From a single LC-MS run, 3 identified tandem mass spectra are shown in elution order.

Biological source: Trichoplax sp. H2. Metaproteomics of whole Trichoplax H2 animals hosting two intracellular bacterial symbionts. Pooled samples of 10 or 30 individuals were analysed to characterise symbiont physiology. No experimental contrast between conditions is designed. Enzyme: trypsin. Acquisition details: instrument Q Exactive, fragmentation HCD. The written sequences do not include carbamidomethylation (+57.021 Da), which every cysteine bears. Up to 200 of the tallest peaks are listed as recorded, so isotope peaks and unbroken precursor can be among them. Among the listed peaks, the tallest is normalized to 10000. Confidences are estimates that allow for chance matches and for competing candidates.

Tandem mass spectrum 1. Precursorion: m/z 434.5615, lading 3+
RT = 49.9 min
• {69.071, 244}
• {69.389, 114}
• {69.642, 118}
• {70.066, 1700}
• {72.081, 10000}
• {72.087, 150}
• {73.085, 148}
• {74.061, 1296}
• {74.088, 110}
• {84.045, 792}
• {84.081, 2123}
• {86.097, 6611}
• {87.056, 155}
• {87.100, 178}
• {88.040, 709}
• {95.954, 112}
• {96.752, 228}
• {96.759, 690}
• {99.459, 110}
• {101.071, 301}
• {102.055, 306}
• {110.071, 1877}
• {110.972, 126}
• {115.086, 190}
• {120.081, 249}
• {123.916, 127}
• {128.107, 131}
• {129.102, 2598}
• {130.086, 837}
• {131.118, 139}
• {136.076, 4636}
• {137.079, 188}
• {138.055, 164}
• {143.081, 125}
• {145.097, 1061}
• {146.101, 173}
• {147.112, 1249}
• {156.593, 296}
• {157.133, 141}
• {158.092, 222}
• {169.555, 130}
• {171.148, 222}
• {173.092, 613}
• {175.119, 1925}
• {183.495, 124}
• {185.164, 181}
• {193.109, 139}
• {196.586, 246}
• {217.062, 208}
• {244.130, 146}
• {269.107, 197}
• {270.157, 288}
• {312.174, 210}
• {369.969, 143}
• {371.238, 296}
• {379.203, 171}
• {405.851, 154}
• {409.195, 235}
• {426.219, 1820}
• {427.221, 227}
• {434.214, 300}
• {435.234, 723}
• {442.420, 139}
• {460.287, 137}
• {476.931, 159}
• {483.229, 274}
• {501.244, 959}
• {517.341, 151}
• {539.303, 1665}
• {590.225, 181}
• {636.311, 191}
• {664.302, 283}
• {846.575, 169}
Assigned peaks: [(175.12, "y1 +R"), (312.17, "y2 +H"), (156.59, "y2++"), (426.22, "y3 +N"), (539.30, "y4 +I"), (270.16, "y4++"), (501.24, "b5"), (664.30, "b6 +Y"), (158.09, "y1-NH3"), (409.20, "y3-NH3"), (483.23, "b5-H2O"), (88.04, "a1"), (636.31, "a6"), (145.10, "int AT-CO"), (173.09, "int AT"), (72.08, "imm V"), (74.06, "imm T"), (86.10, "imm L/I"), (87.06, "imm N"), (110.07, "imm H"), (136.08, "imm Y"), (73.09, "imm V M+1"), (87.10, "imm L/I M+1"), (137.08, "imm Y M+1"), (146.10, "int AT-CO M+1"), (427.22, "y3 M+1")]
Peptide: DRGATYVINHR (confidence 0.99)
Calculated monoisotopic mass: 1300.6636 Da | Cleavages seen: 6 of 10

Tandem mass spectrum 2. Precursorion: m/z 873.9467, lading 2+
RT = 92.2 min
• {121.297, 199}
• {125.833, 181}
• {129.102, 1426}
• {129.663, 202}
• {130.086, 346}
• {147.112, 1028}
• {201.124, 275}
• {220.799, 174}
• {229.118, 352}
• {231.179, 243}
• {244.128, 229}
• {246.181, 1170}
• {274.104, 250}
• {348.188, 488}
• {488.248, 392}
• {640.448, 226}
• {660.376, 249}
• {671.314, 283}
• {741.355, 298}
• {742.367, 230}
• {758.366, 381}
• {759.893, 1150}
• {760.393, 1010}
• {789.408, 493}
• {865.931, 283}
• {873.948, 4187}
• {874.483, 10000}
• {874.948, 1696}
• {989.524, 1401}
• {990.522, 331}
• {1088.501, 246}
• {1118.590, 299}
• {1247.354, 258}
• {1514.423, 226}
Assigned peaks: [(147.11, "y1 +K"), (246.18, "y2 +V"), (789.41, "y8"), (989.52, "y10 +SI"), (759.89, "y15++"), (229.12, "b2 +LD"), (758.37, "b7"), (129.10, "y1-H2O"), (130.09, "y1-NH3"), (671.31, "b13-H2O++"), (201.12, "a2"), (873.95, "parent++"), (244.13, "int DK"), (274.10, "int DAS"), (760.39, "y15++ M+1"), (990.52, "y10 M+1")]
Peptide: LDASDKQSIENSAAAVK (confidence 0.90)
Calculated monoisotopic mass: 1745.8796 Da | Cleavages seen: 5 of 16 | Protein match: Uncharacterized protein (TRIADDRAFT_37770, B3RWQ8)

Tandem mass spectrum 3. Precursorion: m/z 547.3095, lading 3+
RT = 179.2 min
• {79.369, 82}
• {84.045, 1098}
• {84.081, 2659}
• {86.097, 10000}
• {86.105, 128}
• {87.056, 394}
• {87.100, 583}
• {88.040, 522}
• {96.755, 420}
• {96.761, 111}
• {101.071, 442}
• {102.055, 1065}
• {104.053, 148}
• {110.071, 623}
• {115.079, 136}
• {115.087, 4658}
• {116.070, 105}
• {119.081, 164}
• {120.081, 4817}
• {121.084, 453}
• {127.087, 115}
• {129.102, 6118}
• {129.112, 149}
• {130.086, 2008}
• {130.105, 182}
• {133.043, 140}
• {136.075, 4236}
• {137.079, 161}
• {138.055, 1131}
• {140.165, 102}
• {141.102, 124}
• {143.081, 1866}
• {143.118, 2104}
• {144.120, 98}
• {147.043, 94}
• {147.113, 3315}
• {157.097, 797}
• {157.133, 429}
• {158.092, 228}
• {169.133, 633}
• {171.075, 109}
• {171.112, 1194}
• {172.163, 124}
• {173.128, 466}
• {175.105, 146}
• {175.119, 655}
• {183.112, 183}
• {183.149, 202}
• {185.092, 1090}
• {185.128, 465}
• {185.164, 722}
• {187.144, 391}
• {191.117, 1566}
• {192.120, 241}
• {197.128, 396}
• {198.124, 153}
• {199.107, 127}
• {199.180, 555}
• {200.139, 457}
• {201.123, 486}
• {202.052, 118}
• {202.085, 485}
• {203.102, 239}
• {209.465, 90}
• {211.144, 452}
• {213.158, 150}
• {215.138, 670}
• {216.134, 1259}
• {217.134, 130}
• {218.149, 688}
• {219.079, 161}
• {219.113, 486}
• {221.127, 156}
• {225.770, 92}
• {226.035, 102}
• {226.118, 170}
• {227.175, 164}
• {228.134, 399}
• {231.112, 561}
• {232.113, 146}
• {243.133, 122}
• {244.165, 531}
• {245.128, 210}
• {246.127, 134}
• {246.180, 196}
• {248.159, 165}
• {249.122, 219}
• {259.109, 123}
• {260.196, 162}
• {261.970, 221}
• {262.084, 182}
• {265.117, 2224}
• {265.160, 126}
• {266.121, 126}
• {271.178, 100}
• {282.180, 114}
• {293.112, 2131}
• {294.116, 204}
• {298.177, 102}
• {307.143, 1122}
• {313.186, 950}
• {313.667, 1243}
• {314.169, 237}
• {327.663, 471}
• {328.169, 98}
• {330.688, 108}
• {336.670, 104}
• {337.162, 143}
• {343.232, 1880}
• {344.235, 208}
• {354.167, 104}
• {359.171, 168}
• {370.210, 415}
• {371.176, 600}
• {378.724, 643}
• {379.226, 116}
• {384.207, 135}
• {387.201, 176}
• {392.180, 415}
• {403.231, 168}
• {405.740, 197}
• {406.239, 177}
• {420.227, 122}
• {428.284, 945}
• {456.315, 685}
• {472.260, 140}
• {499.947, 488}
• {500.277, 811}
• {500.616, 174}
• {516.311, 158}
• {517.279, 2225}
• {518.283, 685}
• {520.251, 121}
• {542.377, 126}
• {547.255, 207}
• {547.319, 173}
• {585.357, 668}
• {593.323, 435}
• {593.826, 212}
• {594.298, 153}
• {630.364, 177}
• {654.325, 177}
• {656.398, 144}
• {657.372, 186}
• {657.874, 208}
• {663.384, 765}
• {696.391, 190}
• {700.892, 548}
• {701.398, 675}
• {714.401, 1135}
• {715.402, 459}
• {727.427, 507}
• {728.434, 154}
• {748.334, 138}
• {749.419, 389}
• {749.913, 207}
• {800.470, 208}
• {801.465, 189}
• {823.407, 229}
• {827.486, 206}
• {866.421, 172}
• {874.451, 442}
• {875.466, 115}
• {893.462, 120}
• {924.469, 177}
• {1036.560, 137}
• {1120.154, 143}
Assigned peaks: [(147.11, "y1 +K"), (246.18, "y2 +V"), (343.23, "y3 +P"), (456.32, "y4 +L"), (585.36, "y5 +E"), (714.40, "y6 +E"), (827.49, "y7 +I"), (593.32, "y10++ +PFN"), (657.37, "y11++ +K"), (700.89, "y12++ +S"), (749.42, "y13++ +P"), (499.95, "y13+++"), (143.08, "b2 +AA"), (228.13, "b5++ +PSK"), (129.10, "y1-H2O"), (130.09, "y1-NH3"), (115.08, "y2-NH3++"), (696.39, "y6-H2O"), (115.09, "a2"), (313.19, "int PSK"), (359.17, "int PFN"), (84.05, "imm E-H2O"), (84.08, "imm K-NH3"), (86.10, "imm L/I"), (87.06, "imm N"), (102.06, "imm E"), (120.08, "imm F"), (87.10, "imm L/I M+1"), (121.08, "imm F M+1"), (130.11, "y1-H2O M+1"), (344.24, "y3 M+1"), (500.28, "y13+++ M+1"), (500.62, "y13+++ M+2"), (593.83, "y10++ M+1"), (657.87, "y11++ M+1"), (715.40, "y6 M+1")]
Peptide: AAPSKPFNIEELPVK (confidence 0.90)
Calculated monoisotopic mass: 1638.8981 Da | Cleavages seen: 11 of 14 | Protein match: Amidohydrolase 3 domain-containing protein (TRIADDRAFT_62053, B3SCP8)
Probable co-eluting peptide: YEVAIPLCK [z=2] - b2 293.11, y2 307.14, b3 392.18, y3 420.23, y4 517.28, y5 630.36, y6 701.40, y7 800.47